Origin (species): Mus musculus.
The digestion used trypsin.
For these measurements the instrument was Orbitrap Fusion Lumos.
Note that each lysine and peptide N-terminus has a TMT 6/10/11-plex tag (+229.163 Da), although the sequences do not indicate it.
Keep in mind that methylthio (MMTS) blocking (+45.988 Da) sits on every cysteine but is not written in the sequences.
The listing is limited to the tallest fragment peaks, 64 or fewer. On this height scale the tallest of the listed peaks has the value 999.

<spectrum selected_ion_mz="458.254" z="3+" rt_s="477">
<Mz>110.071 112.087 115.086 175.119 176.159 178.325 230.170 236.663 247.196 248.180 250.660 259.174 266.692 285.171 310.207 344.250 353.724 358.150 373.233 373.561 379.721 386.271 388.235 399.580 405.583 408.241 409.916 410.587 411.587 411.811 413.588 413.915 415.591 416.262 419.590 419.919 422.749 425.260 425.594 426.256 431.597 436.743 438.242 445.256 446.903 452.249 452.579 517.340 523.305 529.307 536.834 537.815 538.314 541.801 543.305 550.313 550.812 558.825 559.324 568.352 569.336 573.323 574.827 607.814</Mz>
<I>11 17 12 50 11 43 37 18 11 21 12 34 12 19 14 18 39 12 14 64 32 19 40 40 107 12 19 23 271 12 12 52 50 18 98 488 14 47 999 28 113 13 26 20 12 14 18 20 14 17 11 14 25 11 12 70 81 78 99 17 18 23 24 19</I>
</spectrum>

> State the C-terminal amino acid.
Arginine, i.e. R.

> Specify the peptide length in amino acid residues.
7 residues in total.

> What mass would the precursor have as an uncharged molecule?
Neutral mass = 3 × (m/z − 1.00728) = 1371.740 Da.

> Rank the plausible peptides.
RNS(+79.97)SSKR [0.95]

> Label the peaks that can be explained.
425.59 -> parent-H3PO4+++; 175.12 -> y1+; 388.24 -> y5-H3PO4++; 353.72 -> y4++; 230.17 -> tag ion; 445.26 -> y6-H3PO4++; 386.27 -> b1+; 285.17 -> b3-H3PO4++; 569.34 -> b3-H3PO4+; 452.58 -> parent-NH3+++; 112.09 -> imm. R-NH3; 310.21 -> y3++; 452.25 -> parent-H2O+++; 250.66 -> b2++; 266.69 -> y2++

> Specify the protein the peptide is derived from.
Transcriptional regulator ATRX (Atrx, Q61687), residues 1117 to 1123.

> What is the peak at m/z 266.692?
What appears at m/z 266.692 is y2++, namely the last 2 residues (KR), charge 2+.

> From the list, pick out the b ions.
b1 and b2.

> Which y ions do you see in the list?
y1, y2, y3 and y4.